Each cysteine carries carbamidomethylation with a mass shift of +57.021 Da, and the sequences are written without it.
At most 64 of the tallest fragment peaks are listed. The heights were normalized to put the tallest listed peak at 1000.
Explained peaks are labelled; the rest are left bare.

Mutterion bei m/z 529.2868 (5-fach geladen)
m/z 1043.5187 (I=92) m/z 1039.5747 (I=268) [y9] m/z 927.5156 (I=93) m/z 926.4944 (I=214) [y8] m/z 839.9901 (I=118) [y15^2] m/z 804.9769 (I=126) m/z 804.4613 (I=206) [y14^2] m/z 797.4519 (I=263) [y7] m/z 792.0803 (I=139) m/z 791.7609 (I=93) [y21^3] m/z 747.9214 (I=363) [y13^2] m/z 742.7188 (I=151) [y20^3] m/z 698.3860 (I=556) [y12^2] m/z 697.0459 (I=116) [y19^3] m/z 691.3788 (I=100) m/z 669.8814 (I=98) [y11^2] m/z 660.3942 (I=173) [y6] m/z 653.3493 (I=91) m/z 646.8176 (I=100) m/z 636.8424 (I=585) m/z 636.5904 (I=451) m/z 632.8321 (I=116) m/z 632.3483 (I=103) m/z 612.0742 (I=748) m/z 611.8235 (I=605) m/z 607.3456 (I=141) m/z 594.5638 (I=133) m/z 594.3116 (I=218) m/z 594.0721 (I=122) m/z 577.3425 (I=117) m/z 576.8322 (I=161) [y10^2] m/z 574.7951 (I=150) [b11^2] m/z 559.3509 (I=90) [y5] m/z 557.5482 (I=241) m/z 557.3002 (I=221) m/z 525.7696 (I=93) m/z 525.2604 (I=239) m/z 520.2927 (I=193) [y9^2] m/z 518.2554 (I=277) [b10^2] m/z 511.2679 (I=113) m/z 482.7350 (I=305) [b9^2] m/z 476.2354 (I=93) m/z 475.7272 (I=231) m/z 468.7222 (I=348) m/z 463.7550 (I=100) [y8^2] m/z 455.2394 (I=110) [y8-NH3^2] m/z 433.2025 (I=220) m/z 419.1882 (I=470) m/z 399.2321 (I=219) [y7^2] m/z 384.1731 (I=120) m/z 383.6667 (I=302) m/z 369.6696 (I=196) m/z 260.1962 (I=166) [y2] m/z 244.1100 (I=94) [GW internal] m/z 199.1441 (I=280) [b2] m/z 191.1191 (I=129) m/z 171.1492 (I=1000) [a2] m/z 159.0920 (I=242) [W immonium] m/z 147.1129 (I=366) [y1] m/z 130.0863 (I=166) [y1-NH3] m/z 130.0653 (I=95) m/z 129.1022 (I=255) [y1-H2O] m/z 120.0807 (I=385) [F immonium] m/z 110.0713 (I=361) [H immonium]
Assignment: VVAFHESGHALVGWLLEHTEAVLK
Confidence: confident
Mods: none | Intensity explained: 51% | Bond coverage: 17 of 23 | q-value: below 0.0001 | Observed mass: 2641.398 Da

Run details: The sample was obtained from Scophthalmus maximus. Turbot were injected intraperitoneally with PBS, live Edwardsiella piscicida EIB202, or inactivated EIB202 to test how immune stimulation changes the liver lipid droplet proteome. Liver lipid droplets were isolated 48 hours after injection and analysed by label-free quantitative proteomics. Liver homogenised in sucrose buffer, lipid droplets purified by ultracentrifugation and washing, proteins extracted; 4D label-free LC-MS/MS on Q Exactive HF. Sample conditions: material: liver lipid droplets; time: 48 hours post-injection; treatment: PBS injection (control). Protein digestion was performed with trypsin. Instrument: Q Exactive HF (fragmentation by HCD).